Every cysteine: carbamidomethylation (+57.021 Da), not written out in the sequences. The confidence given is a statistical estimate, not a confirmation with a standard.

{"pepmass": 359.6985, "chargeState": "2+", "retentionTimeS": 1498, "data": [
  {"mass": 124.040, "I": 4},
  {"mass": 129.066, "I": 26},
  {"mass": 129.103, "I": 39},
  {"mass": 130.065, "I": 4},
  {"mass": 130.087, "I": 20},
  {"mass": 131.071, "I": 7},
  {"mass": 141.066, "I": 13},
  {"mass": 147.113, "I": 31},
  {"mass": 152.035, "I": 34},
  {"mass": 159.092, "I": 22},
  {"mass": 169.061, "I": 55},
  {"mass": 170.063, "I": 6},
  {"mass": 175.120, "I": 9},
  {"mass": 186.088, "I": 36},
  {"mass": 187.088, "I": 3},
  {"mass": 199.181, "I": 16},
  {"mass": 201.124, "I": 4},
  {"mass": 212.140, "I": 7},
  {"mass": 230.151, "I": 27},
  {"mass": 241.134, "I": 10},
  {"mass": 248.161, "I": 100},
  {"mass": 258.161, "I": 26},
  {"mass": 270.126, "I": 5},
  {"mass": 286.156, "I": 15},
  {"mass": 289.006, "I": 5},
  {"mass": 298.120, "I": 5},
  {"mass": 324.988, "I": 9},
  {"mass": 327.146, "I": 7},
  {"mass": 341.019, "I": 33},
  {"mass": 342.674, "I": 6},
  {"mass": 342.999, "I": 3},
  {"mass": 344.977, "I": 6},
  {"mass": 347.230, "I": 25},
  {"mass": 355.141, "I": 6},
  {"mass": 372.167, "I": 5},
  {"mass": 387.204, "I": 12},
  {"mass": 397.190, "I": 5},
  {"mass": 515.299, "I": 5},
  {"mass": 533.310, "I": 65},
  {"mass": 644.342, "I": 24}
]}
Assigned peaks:
y1-H2O: 129.10
y1-NH3: 130.09
y1: 147.11
Imm-W: 159.09
b2-NH3: 169.06
b2-NH3 13C: 170.06
b2: 186.09
internal VT: 201.12
y2-H2O: 230.15
y2: 248.16
internal WV-CO: 258.16
internal WV: 286.16
y3: 347.23
b3-NH3: 355.14
b3: 372.17
internal WVT: 387.20
y4-H2O: 515.30
y4: 533.31
y5-NH3: 644.34
Suggested sequence: GQWVTK 95%
Modifications: none; Elemental formula: C33H51N9O9; Theoretical neutral mass: 717.3810 Da; Error: +2.0 ppm; Backbone bonds with an ion: 4 of 5

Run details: organism=Homo sapiens. Enzyme used for proteolysis: trypsin. The fragmentation method was HCD.